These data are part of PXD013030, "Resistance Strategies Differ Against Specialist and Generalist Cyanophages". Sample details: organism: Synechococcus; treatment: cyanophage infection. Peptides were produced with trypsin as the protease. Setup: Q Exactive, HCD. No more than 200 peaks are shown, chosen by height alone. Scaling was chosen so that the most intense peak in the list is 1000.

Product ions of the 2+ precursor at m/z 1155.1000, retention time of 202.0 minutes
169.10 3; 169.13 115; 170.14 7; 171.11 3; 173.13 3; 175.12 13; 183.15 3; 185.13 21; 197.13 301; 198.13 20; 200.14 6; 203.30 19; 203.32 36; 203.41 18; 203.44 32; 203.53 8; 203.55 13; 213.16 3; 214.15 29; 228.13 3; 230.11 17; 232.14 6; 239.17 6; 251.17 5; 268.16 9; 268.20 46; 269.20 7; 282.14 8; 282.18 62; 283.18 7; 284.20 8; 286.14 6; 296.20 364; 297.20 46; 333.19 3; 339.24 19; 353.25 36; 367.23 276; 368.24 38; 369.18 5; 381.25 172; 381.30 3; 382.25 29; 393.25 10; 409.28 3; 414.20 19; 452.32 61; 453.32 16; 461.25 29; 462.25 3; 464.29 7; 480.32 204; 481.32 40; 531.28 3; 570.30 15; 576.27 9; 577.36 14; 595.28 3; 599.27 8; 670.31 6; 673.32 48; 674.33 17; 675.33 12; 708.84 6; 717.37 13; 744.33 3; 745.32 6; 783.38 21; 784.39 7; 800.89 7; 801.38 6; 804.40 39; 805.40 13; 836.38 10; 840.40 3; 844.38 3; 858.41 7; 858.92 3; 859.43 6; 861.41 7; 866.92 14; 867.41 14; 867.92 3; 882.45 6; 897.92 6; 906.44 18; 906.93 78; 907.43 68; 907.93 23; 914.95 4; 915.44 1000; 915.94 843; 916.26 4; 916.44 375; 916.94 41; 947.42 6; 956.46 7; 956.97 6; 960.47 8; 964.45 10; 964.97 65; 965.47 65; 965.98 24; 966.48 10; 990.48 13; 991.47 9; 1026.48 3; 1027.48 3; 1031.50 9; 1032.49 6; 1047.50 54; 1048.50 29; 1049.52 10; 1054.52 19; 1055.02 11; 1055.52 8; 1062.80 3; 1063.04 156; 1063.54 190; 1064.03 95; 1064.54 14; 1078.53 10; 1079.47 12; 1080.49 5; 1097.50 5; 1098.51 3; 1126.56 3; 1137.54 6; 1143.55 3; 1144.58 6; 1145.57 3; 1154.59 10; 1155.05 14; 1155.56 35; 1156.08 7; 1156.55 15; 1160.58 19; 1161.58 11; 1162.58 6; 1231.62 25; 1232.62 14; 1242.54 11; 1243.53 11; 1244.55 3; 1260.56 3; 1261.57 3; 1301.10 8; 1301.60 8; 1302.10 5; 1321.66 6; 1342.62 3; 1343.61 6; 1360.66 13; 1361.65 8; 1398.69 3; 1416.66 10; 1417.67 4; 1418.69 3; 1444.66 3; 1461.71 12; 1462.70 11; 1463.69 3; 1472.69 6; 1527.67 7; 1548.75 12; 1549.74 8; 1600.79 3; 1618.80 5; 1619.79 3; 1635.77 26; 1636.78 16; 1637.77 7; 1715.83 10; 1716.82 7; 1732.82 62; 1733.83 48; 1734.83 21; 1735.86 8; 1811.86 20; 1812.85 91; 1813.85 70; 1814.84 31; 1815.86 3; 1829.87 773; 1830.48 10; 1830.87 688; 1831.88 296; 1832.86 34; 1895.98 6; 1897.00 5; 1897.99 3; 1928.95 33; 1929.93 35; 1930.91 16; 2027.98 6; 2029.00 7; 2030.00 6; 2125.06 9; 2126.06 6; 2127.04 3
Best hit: AIPVVPPSSTEALGWSFRPSPN, probability 99%
Modified residues: none
Calculated mass: 2308.1852 Da
Error: +0.1 ppm
Bond coverage: 17 of 21
Measured neutral mass: 2308.185 Da
Specificity: one end was not made by the enzyme
Residues the ladder does not order: A1-I2, S16-F17, P19-S20, P21-N22
Annotation: internal-PV-CO at 169.13, internal-PV-CO M+1 at 170.14, internal-LG at 171.11, b2 at 185.13, internal-PV at 197.13, internal-PV M+1 at 198.13, y2 at 230.11, internal-PPS at 282.14, b3 at 282.18, b3 M+1 at 283.18, internal-PVV at 296.20, internal-PVV M+1 at 297.20, a4 at 353.25, internal-PPSS at 369.18, b4 at 381.25, b4 M+1 at 382.25, internal-PVVP at 393.25, internal-IPVV at 409.28, y4 at 414.20, a5 at 452.32, a5 M+1 at 453.32, b5 at 480.32, b5 M+1 at 481.32, y5 at 570.30, b6 at 577.36, internal-PPSSTE at 599.27, y7 at 804.40, y7 M+1 at 805.40, y16-NH3^2 at 858.41, y16-NH3^2 M+1 at 858.92, y16^2 at 866.92, y16^2 M+1 at 867.41, y16^2 M+2 at 867.92, y17-H2O^2 at 906.44, y17-NH3^2 at 906.93, y17-NH3^2 M+1 at 907.43, y17-NH3^2 M+2 at 907.93, y17^2 at 915.44, y17^2 M+1 at 915.94, y17^2 M+2 at 916.44, y17^2 M+3 at 916.94, y18-NH3^2 at 956.46, y18-NH3^2 M+1 at 956.97, y18^2 at 964.97, y18^2 M+1 at 965.47, y18^2 M+2 at 965.98, y18^2 M+3 at 966.48, y8 at 990.48, y9 at 1047.50, y9 M+1 at 1048.50, y20-NH3^2 at 1054.52, y20-NH3^2 M+1 at 1055.02, y20-NH3^2 M+2 at 1055.52, y20^2 at 1063.04, y20^2 M+1 at 1063.54, y20^2 M+2 at 1064.03, y20^2 M+3 at 1064.54, y10-NH3 at 1143.55, y10 at 1160.58, y11 at 1231.62, y11 M+1 at 1232.62, y12 at 1360.66, y12 M+1 at 1361.65, y13 at 1461.71, y14 at 1548.75, y14 M+1 at 1549.74, y15 at 1635.77, y15 M+1 at 1636.78, y15 M+2 at 1637.77, y16 at 1732.82, y16 M+1 at 1733.83, y16 M+2 at 1734.83, y17-H2O at 1811.86, y17-NH3 at 1812.85, y17-NH3 M+1 at 1813.85, y17-NH3 M+2 at 1814.84, y17-NH3 M+3 at 1815.86, y17 at 1829.87, y17 M+1 at 1830.87, y17 M+2 at 1831.88, b18 at 1895.98, b18 M+1 at 1897.00, b18 M+2 at 1897.99, y18 at 1928.95, y18 M+1 at 1929.93, y20 at 2125.06, y20 M+1 at 2126.06